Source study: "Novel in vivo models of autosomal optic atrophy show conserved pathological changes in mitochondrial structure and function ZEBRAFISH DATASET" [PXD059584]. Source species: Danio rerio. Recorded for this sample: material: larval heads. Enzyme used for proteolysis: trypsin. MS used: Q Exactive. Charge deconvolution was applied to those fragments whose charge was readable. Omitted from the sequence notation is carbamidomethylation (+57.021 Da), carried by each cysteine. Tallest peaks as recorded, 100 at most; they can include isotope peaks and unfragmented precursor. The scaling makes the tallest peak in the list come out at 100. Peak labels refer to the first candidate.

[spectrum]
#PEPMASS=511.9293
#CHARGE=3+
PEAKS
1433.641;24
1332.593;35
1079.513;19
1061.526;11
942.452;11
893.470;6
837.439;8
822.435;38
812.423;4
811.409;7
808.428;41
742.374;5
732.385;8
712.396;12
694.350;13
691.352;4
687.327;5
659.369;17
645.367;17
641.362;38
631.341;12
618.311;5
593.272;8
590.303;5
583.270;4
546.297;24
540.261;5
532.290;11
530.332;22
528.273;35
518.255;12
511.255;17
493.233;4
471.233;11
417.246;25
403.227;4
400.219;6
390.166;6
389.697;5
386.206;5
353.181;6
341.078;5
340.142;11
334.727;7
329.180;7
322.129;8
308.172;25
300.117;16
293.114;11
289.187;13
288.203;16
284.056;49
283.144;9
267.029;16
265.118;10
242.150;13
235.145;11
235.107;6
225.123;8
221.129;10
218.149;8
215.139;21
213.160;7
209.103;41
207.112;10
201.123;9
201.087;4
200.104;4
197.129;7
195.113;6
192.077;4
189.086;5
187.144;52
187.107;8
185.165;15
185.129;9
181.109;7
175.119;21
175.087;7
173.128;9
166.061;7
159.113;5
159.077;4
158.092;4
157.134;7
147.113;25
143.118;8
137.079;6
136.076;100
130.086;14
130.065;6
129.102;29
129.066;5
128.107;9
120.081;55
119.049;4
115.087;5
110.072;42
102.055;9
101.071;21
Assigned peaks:
mz,ion
101.071,Imm-Q
110.072,Imm-H
120.081,Imm-F
129.102,y1-H2O
130.086,y1-NH3
136.076,Imm-Y
137.079,Imm-Y 13C
147.113,y1
181.109,a2
209.103,b2
308.172,b3
386.206,y3-NH3
403.227,y3
471.233,b4
518.255,y4
590.303,a5
618.311,b5
631.341,y5
687.327,b6-H2O
732.385,y6
812.423,y7-NH3
What it could be:
* AHVYFSPTLDQQK, 99%
Mods: none
Molecular formula: C70H104N18O21
Monoisotopic mass: 1532.7623 Da
Precursor error: +2.4 ppm
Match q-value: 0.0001
Source protein: Inter-alpha-trypsin inhibitor heavy chain H3 (itih3a.2, A0ACD6B5R8)
Residues: 215-227
Stretches of unproven order: A1-H2, S6-P7